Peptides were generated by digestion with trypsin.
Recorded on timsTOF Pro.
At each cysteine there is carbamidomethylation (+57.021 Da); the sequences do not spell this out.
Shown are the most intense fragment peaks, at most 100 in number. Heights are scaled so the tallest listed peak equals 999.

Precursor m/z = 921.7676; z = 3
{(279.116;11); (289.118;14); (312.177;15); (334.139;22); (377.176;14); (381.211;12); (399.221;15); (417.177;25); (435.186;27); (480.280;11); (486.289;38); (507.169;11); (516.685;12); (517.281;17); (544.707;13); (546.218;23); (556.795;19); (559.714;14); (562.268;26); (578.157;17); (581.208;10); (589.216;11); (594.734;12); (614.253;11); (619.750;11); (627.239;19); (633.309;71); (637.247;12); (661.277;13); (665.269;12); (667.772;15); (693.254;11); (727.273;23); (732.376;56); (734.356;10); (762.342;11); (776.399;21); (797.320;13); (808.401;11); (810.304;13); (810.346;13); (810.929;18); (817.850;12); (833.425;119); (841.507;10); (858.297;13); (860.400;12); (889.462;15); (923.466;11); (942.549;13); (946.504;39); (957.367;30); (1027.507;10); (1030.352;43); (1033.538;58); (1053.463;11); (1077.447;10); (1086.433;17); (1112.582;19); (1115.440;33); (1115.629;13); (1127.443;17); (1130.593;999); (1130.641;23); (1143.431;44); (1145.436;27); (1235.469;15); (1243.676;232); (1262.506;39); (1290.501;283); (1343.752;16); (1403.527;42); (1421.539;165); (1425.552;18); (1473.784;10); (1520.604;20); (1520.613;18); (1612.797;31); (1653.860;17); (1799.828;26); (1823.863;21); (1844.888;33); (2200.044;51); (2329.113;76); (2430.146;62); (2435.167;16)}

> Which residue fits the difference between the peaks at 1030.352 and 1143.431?
Here the gap is 113.079, a match for leucine or isoleucine (L/I) with its residue mass of 113.084.

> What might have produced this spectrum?
DAFTEM(ox)M(ox)GDIFMVIPSITVASYHR [0.99]

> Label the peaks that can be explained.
{"y10": 1130.59, "b11": 1290.50, "y11": 1243.68, "b12": 1421.54, "y7": 833.43, "y20": 2329.11, "y5": 633.31, "y21": 2430.15, "y9": 1033.54, "y6": 732.38, "y19": 2200.04, "b10": 1143.43, "b9": 1030.35, "b12-18": 1403.53, "a11": 1262.51, "y8": 946.50, "a10": 1115.44, "b4": 435.19, "y4": 562.27, "b4-18": 417.18, "b5-18": 546.22, "b3": 334.14, "y10-18": 1112.58, "y10-18(2+)": 556.80, "b13": 1520.61, "y14(2+)": 810.93, "y2": 312.18, "int. PSIT": 399.22, "b7": 858.30, "int. FM": 279.12, "b6-18": 693.25, "y13": 1473.78}

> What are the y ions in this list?
y2, y4, y5, y6, y7, y8, y9, y10, y11, y13, y14, y19, y20 and y21.

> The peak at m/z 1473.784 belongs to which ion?
m/z 1473.784 is labelled y13, which refers to the last 13 residues (MVIPSITVASYHR), charge 1+.

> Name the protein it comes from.
Carboxylic ester hydrolase (A0A8C1XVN8, Cyprinus carpio), residues 398 to 421 (other genes whose proteins hold it: 2).